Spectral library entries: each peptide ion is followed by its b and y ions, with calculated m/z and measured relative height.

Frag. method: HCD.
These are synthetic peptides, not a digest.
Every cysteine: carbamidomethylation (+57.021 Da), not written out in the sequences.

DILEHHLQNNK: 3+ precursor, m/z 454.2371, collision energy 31
147.113 <0.513> <y_1>
229.118 <0.250> <b_2>
261.156 <0.137> <y_2>
304.656 <0.002> <b_5^2+>
308.674 <0.016> <y_5^2+>
342.202 <0.019> <b_3>
373.185 <0.014> <b_6^2+>
375.199 <0.153> <y_3>
377.204 <0.167> <y_6^2+>
445.733 <0.818> <y_7^2+>
471.245 <0.046> <b_4>
493.756 <0.005> <b_8^2+>
503.257 <0.109> <y_4>
510.254 <0.161> <y_8^2+>
550.778 <0.016> <b_9^2+>
566.797 <1.000> <y_9^2+>
607.799 <0.011> <b_10^2+>
616.341 <0.231> <y_5>
623.339 <0.007> <y_10^2+>
753.400 <0.261> <y_6>
858.447 <0.024> <b_7>
890.459 <0.062> <y_7>

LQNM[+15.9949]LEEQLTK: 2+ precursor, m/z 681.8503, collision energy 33
147.113 <0.558> <y_1>
242.150 <1.000> <b_2>
248.160 <0.572> <y_2>
356.193 <0.237> <b_3>
361.245 <0.230> <y_3>
489.303 <0.256> <y_4>
503.228 <0.126> <b_4>
561.279 <0.037> <y_9^2+>
616.312 <0.297> <b_5>
618.346 <0.494> <y_5>
625.308 <0.039> <y_10^2+>
747.388 <0.630> <y_6>
860.472 <0.701> <y_7>
874.398 <0.129> <b_7>
1002.456 <0.048> <b_8>
1007.508 <0.235> <y_8>
1121.551 <0.934> <y_9>

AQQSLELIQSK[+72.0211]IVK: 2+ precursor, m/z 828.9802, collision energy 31
147.113 <1.000> <y_1>
200.103 <0.835> <b_2>
246.181 <0.343> <y_2>
328.162 <0.426> <b_3>
359.265 <0.202> <y_3>
415.194 <0.380> <b_4>
500.824 <0.117> <y_8^2+>
559.381 <0.129> <y_4>
646.413 <0.291> <y_5>
657.320 <0.100> <b_6>
770.404 <0.015> <b_7>
774.472 <0.703> <y_6>
887.556 <0.733> <y_7>
1000.640 <0.451> <y_8>
1098.579 <0.022> <b_10>
1129.683 <0.910> <y_9>
1329.799 <0.721> <y_11>
1411.779 <0.037> <b_12>
1457.857 <0.073> <y_12>

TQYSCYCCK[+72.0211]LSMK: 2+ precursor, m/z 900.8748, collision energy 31
147.113 <0.189> <y_1>
230.114 <1.000> <b_2>
278.153 <0.084> <y_2>
365.185 <0.210> <y_3>
393.177 <0.112> <b_3>
419.712 <0.004> <y_6^2+>
478.269 <0.062> <y_4>
480.209 <0.050> <b_4>
581.259 <0.028> <y_8^2+>
678.385 <0.122> <y_5>

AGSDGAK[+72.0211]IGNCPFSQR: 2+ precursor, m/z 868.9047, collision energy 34
129.066 <0.120> <b_2>
175.119 <0.709> <y_1>
216.098 <0.179> <b_3>
390.210 <0.418> <y_3>
634.331 <1.000> <y_5>
659.299 <0.167> <b_7>
965.426 <0.295> <y_8>
1406.685 <0.217> <y_12>

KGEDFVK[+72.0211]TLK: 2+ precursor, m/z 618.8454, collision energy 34
147.113 <0.467> <y_1>
186.124 <0.086> <b_2>
260.197 <0.222> <y_2>
315.166 <0.127> <b_3>
361.245 <0.291> <y_3>
430.193 <0.193> <b_4>
438.727 <0.032> <b_7^2+>
489.251 <0.045> <b_8^2+>
561.361 <0.384> <y_4>
577.262 <0.093> <b_5>
660.429 <0.200> <y_5>
676.330 <0.288> <b_6>
807.497 <0.307> <y_6>
876.446 <0.195> <b_7>
922.524 <0.245> <y_7>
977.494 <0.247> <b_8>
1051.567 <0.262> <y_8>
1090.578 <0.205> <b_9>
1108.589 <1.000> <y_9>

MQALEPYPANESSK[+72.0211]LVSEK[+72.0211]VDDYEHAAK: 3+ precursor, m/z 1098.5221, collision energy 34
147.113 <0.341> <y_1>
260.106 <0.875> <b_2>
289.187 <0.245> <y_3>
331.143 <1.000> <b_3>
426.246 <0.350> <y_4>
444.228 <0.220> <b_4>
718.352 <0.216> <y_6>
948.406 <0.251> <y_8>
1001.476 <0.196> <b_9>
1047.474 <0.255> <y_9>
1247.590 <0.260> <y_10>
1463.665 <0.745> <y_12>
1562.733 <0.302> <y_13>

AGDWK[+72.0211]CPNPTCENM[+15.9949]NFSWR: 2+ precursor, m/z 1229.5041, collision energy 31
175.119 <0.540> <y_1>
244.093 <0.079> <b_3>
361.198 <0.261> <y_2>
430.172 <0.210> <b_4>
448.230 <0.486> <y_3>
595.299 <0.225> <y_4>
630.288 <1.000> <b_5>
709.342 <0.205> <y_5>
856.377 <0.107> <y_6>
970.420 <0.233> <y_7>
1099.463 <0.265> <y_8>
1165.475 <0.006> <y_17^2+>

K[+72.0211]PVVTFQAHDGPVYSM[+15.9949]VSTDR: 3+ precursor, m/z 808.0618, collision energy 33
175.119 <0.373> <y_1>
298.176 <0.338> <b_2>
299.184 <0.038> <b_5^2+>
391.194 <0.047> <y_3>
397.245 <1.000> <b_3>
478.226 <0.177> <y_4>
496.313 <0.173> <b_4>
540.795 <0.038> <b_9^2+>
577.294 <0.089> <y_5>
585.777 <0.045> <y_10^2+>
597.361 <0.062> <b_5>
598.309 <0.156> <b_10^2+>
626.820 <0.098> <b_11^2+>
671.801 <0.026> <y_12^2+>
724.329 <0.052> <y_6>
724.880 <0.031> <b_13^2+>
740.330 <0.164> <y_13^2+>
775.849 <0.081> <y_14^2+>
811.361 <0.203> <y_7>
839.878 <0.045> <y_15^2+>
872.488 <0.035> <b_7>
913.412 <0.109> <y_16^2+>
923.446 <0.063> <b_16^2+>
943.525 <0.066> <b_8>
963.936 <0.350> <y_17^2+>
974.425 <0.215> <y_8>
1013.470 <0.299> <y_18^2+>
1063.005 <0.182> <y_19^2+>
1111.531 <0.246> <y_20^2+>
1170.546 <0.132> <y_10>
1195.611 <0.035> <b_10>
1227.567 <0.368> <y_11>
1342.594 <0.206> <y_12>
1479.653 <0.138> <y_13>
1550.690 <0.055> <y_14>

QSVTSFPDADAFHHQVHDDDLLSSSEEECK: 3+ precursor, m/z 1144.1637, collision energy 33
216.098 <0.644> <b_2>
307.143 <1.000> <y_2>
315.166 <0.444> <b_3>
868.335 <0.458> <y_7>
955.367 <0.806> <y_8>
1391.088 <0.904> <y_24^2+>

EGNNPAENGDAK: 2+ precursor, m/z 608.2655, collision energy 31
147.113 <0.127> <y_1>
187.071 <0.039> <b_2>
218.150 <0.341> <y_2>
301.114 <0.072> <b_3>
333.177 <0.033> <y_3>
390.198 <0.125> <y_4>
401.190 <0.317> <y_8^2+>
415.157 <0.112> <b_4>
458.212 <0.025> <y_9^2+>
504.241 <0.203> <y_5>
512.210 <0.003> <b_5>
543.744 <0.015> <y_11^2+>
583.247 <0.022> <b_6>
633.284 <0.189> <y_6>
704.321 <0.219> <y_7>
712.290 <0.018> <b_7>
801.374 <1.000> <y_8>
883.354 <0.002> <b_9>
915.417 <0.077> <y_9>
1029.460 <0.012> <y_10>
1086.481 <0.016> <y_11>

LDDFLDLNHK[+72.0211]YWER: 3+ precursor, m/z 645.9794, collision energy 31
175.119 <1.000> <y_1>
229.118 <0.969> <b_2>
304.162 <0.247> <y_2>
327.156 <0.079> <y_4^2+>
344.145 <0.581> <b_3>
427.214 <0.034> <y_5^2+>
490.241 <0.250> <y_3>
491.214 <0.246> <b_4>
495.743 <0.245> <y_6^2+>
552.765 <0.134> <y_7^2+>
604.298 <0.042> <b_5>
609.307 <0.153> <y_8^2+>
653.304 <0.530> <y_4>
666.820 <0.326> <y_9^2+>
719.325 <0.020> <b_6>
723.362 <0.760> <y_10^2+>
723.849 <0.503> <b_11^2+>
796.896 <0.509> <y_11^2+>
853.420 <0.315> <y_5>
854.410 <0.445> <y_12^2+>
911.923 <0.618> <y_13^2+>
990.479 <0.383> <y_6>
1104.522 <0.334> <y_7>
1217.606 <0.021> <y_8>
1332.633 <0.180> <y_9>

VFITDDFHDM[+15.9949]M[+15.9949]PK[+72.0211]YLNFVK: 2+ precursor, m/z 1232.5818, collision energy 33
147.113 <0.312> <y_1>
246.181 <0.341> <y_2>
247.144 <1.000> <b_2>
360.228 <0.101> <b_3>
393.250 <0.266> <y_3>
461.276 <0.091> <b_4>
507.293 <0.435> <y_4>
620.377 <0.245> <y_5>
691.330 <0.105> <b_6>
783.440 <0.188> <y_6>
813.886 <0.081> <y_12^2+>
841.365 <0.132> <b_13^2+>
975.457 <0.196> <b_8>
983.556 <0.059> <y_7>
1080.609 <0.493> <y_8>
1090.484 <0.395> <b_9>
1109.995 <0.058> <b_17^2+>
1237.519 <0.139> <b_10>
1384.555 <0.140> <b_11>